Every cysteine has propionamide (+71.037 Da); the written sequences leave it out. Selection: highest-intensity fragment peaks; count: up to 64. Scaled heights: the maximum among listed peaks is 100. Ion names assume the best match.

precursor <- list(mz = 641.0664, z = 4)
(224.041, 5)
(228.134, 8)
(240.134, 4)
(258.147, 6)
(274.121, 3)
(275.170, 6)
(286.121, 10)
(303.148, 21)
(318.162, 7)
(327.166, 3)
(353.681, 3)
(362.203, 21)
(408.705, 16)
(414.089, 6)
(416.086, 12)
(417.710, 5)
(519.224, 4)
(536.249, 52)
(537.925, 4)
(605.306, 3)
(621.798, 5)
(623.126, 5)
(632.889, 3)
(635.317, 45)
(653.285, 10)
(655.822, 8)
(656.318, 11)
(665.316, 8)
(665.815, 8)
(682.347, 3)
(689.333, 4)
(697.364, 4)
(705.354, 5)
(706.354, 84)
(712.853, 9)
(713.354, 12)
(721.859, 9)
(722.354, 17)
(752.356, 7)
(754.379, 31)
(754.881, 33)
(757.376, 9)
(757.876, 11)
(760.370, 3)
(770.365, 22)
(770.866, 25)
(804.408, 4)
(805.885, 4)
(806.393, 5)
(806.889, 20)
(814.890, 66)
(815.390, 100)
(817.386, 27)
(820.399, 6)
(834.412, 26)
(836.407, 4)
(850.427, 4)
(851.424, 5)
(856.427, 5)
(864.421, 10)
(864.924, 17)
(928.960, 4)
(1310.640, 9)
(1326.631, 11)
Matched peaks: 275.170: y2, 362.203: y3, 536.249: y4, 635.317: y5, 318.162: y5++, 706.354: y6, 353.681: y6++, 834.412: y7, 417.710: y7++, 303.148: b2, 621.798: b10++, 665.316: b11++, 721.859: b12++, 757.376: b13++, 814.890: b14++, 864.421: b15++, 258.147: y2-NH3, 519.224: y4-NH3, 689.333: y6-NH3, 817.386: y7-NH3, 408.705: y7-H2O++, 286.121: b2-NH3, 712.853: b12-H2O++, 805.885: b14-H2O++, 228.134: int. VQ, 274.121: int. VC, 327.166: int. P[Oxidation]VN, 665.815: b11++ iso1, 713.354: b12-H2O++ iso1, 757.876: b13++ iso1, 806.393: b14-H2O++ iso1, 815.390: b14++ iso1, 864.924: b15++ iso1
Suggested sequence: CKP[Oxidation]VNTFVHESLADVQAVCSQK, probability 35%; or CKPVNTFVH[Oxidation]ESLADVQAVCSQK, probability 35%; or other, probability 30%
The peaks do not settle the modification site.
Measured neutral mass: 2560.236 Da

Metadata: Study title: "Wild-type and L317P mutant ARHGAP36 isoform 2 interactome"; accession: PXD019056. Biological source: Mus musculus. Sample details: strain: NIH-3T3; material: fibroblast cells; treatment: retroviral transduction of ARHGAP36-LAP; time: 24 hours after transduction; medium: DMEM with 10% calf serum; extract: LAP tandem affinity purification (anti-GFP and S-protein beads), on-bead digest. Protease used: trypsin.